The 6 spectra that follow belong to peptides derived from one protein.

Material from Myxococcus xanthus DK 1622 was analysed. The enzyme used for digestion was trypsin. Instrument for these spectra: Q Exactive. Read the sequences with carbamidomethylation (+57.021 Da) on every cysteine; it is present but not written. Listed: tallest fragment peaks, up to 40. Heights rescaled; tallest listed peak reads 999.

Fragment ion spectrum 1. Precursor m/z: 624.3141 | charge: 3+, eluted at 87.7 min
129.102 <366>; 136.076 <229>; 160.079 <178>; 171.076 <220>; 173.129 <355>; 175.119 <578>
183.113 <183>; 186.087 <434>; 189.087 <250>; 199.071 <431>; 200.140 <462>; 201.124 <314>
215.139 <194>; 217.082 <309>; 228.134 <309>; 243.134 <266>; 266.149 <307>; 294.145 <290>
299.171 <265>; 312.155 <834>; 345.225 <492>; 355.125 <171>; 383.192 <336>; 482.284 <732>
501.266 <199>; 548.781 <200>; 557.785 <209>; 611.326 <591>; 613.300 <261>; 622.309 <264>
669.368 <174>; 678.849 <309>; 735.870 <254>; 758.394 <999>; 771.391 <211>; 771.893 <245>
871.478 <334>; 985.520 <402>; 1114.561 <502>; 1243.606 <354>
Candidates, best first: {"ESLANLEENLFEHGIR": "firm, 99%"}
Peak annotations:
m/z 173.129: int. SL-CO
m/z 175.119: y1
m/z 183.113: int. SL-H2O
m/z 186.087: int. AN
m/z 189.087: a2
m/z 199.071: b2-H2O
m/z 200.140: int. NL-CO
m/z 201.124: int. SL
m/z 215.139: int. LE-CO
m/z 217.082: b2
m/z 228.134: int. NL
m/z 243.134: int. LE
m/z 299.171: int. LAN
m/z 312.155: b3-H2O
m/z 345.225: y3
m/z 383.192: b4-H2O
m/z 482.284: y4
m/z 548.781: y9-H2O^2
m/z 557.785: y9^2
m/z 611.326: y5
m/z 613.300: y10-H2O^2
m/z 622.309: y10^2
m/z 678.849: y11^2
m/z 735.870: y12^2
m/z 758.394: y6
m/z 771.391: y13^2
m/z 771.893: y13^2 isotope
m/z 871.478: y7
m/z 985.520: y8
m/z 1114.561: y9
m/z 1243.606: y10

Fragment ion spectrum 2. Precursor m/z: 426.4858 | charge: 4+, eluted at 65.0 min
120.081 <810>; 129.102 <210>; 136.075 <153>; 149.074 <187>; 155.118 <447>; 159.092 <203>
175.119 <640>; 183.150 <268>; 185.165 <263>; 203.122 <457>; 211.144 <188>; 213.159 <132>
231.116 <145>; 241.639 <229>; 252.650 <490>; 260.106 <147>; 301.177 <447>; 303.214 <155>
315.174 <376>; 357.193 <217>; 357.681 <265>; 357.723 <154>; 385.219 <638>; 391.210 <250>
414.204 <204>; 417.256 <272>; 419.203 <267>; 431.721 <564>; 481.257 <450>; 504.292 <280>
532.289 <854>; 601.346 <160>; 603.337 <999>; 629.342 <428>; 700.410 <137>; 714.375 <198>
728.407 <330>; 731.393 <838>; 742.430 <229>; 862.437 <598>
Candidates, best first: {"LDRFPLVMQWNKR": "firm, 99%"}
Peak annotations:
m/z 120.081: F immonium
m/z 159.092: W immonium
m/z 175.119: y1
m/z 183.150: int. PL-CO
m/z 185.165: int. LV-CO
m/z 203.122: int. VM-CO
m/z 211.144: int. PL
m/z 213.159: int. LV
m/z 231.116: int. VM
m/z 260.106: int. MQ
m/z 303.214: y2
m/z 315.174: b5^2
m/z 385.219: b3
m/z 417.256: y3
m/z 419.203: int. DRF
m/z 431.721: y6^2
m/z 481.257: y7^2
m/z 504.292: a4
m/z 532.289: b4
m/z 601.346: a5
m/z 603.337: y4
m/z 629.342: b5
m/z 714.375: y5-NH3
m/z 731.393: y5
m/z 742.430: b6
m/z 862.437: y6

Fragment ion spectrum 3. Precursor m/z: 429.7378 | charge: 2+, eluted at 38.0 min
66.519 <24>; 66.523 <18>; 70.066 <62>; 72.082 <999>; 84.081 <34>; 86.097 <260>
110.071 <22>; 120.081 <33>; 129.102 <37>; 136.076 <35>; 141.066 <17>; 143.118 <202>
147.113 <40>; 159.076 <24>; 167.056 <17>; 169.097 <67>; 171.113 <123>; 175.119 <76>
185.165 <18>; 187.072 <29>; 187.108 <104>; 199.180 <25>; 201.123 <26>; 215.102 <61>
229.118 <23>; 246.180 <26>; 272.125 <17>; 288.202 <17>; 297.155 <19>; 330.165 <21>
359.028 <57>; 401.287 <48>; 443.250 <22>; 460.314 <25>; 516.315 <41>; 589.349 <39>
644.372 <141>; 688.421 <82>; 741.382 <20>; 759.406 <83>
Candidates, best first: {"VDGADLLR": "firm, 99%"}
Peak annotations:
m/z 72.082: V immonium
m/z 86.097: L/I immonium
m/z 159.076: int. AD-CO
m/z 175.119: y1
m/z 187.072: int. AD
m/z 187.108: a2
m/z 201.123: int. DL-CO
m/z 215.102: b2
m/z 229.118: int. DL
m/z 272.125: b3
m/z 288.202: y2
m/z 401.287: y3
m/z 516.315: y4
m/z 644.372: y6
m/z 741.382: y7-H2O
m/z 759.406: y7

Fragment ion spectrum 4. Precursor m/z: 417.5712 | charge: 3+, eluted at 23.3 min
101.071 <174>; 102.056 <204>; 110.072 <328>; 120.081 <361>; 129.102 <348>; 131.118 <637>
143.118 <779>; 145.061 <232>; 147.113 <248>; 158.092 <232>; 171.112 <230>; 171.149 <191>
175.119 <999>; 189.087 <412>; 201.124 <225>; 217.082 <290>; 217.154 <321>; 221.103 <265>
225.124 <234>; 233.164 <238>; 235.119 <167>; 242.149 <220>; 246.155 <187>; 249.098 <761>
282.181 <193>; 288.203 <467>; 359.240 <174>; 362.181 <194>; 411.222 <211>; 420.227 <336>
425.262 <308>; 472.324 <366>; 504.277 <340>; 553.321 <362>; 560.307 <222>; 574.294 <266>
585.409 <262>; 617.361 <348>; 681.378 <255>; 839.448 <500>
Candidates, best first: {"LQGLGTQQHLR": "firm, 99%"}
Peak annotations:
m/z 101.071: Q immonium
m/z 110.072: H immonium
m/z 158.092: y1-NH3
m/z 175.119: y1
m/z 225.124: b2-NH3
m/z 242.149: b2
m/z 288.203: y2
m/z 411.222: y7-H2O^2
m/z 420.227: y7^2
m/z 425.262: y3
m/z 553.321: y4
m/z 560.307: y10-H2O^2
m/z 681.378: y5
m/z 839.448: y7

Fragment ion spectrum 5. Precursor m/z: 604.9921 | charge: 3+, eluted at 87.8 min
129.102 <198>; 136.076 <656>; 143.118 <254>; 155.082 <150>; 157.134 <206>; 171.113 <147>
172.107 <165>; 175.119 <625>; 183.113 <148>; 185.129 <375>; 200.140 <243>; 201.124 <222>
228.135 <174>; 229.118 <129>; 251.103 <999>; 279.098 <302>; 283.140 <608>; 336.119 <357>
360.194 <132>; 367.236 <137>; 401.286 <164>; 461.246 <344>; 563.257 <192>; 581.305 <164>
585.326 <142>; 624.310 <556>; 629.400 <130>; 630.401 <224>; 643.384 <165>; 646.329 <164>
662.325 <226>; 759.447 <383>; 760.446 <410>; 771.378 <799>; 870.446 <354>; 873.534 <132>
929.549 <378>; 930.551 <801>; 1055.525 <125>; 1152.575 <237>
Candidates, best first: {"LALYTVPGQVFYNATR": "firm, 99%"}
Peak annotations:
m/z 136.076: Y immonium
m/z 157.134: a2
m/z 175.119: y1
m/z 185.129: b2
m/z 283.140: int. PGQ
m/z 461.246: y4
m/z 624.310: y5
m/z 643.384: b6-H2O
m/z 771.378: y6
m/z 870.446: y7
m/z 1055.525: y9
m/z 1152.575: y10

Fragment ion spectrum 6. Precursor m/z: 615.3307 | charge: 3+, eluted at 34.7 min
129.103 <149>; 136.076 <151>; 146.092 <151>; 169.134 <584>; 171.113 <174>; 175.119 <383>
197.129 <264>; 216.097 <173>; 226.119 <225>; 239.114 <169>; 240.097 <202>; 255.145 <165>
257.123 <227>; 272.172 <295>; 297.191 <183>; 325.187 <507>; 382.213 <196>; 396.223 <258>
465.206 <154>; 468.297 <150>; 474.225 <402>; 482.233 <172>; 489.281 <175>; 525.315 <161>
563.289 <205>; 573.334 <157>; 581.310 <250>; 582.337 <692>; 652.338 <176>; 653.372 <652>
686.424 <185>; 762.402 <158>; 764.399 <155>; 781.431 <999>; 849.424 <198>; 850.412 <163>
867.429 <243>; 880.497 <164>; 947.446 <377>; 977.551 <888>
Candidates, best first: {"QQPGAVASQPVQAGGPVPR": "firm, 99%"}
Peak annotations:
m/z 169.134: int. PV-CO
m/z 171.113: int. AV
m/z 175.119: y1
m/z 197.129: int. PV
m/z 216.097: int. SQ
m/z 226.119: int. QP
m/z 239.114: b2-H2O
m/z 240.097: b2-NH3
m/z 255.145: y2-NH3
m/z 257.123: b2
m/z 272.172: y2
m/z 325.187: int. QPV
m/z 396.223: int. PVQA
m/z 465.206: b5-NH3
m/z 468.297: y4
m/z 482.233: b5
m/z 489.281: y10^2
m/z 525.315: y5
m/z 563.289: b6-H2O
m/z 581.310: b6
m/z 582.337: y6
m/z 652.338: b7
m/z 653.372: y7
m/z 764.399: y8-NH3
m/z 781.431: y8
m/z 849.424: b9-H2O
m/z 850.412: b9-NH3
m/z 867.429: b9
m/z 880.497: y9
m/z 947.446: b10-NH3
m/z 977.551: y10

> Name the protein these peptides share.
GTP-binding protein (MXAN_2694, Q1D8W2).

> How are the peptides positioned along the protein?
LALYTVPGQVFYNATR (74-89), ESLANLEENLFEHGIR (115-130), LDRFPLVMQWNKR (131-143), QQPGAVASQPVQAGGPVPR (223-241), VDGADLLR (327-334), LQGLGTQQHLR (335-345).

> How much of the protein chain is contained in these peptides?
Coverage = 83/372 residues = 22%.